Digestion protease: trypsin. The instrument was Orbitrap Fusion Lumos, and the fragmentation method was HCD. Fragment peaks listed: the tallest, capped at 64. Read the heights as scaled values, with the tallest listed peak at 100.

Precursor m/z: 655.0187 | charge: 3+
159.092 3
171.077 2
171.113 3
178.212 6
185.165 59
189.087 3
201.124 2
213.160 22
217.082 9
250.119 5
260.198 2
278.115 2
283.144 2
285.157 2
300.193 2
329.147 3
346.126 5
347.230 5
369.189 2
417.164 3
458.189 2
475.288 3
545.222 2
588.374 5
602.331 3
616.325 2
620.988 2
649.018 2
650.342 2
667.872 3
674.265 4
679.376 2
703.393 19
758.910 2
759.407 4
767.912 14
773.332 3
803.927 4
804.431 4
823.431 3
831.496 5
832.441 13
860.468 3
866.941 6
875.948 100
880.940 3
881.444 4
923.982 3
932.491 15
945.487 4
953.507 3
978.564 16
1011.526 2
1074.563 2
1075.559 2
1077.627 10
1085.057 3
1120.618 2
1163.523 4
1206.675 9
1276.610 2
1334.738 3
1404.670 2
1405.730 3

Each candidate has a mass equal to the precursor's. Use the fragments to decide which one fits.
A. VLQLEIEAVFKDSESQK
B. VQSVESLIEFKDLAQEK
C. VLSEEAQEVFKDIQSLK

Answer: C (VLSEEAQEVFKDIQSLK).

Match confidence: 99%
Matched peaks: 260.198 y2, 347.230 y3, 475.288 y4, 588.374 y5, 831.496 y7, 978.564 y8, 1077.627 y9, 1206.675 y10, 1334.738 y11, 667.872 y11++, 767.912 y13++, 832.441 y14++, 875.948 y15++, 932.491 y16++, 213.160 b2, 300.193 b3, 758.910 y13-H2O++, 823.431 y14-H2O++, 866.941 y15-H2O++, 923.982 y16-NH3++, 185.165 a2, 649.018 precursor-H2O+++, 189.087 internal SE-CO, 201.124 internal LS, 217.082 internal SE, 329.147 internal EAQ, 346.126 internal SEE, 417.164 internal SEEA, 458.189 internal EEAQ, 759.407 y13-H2O++ iso1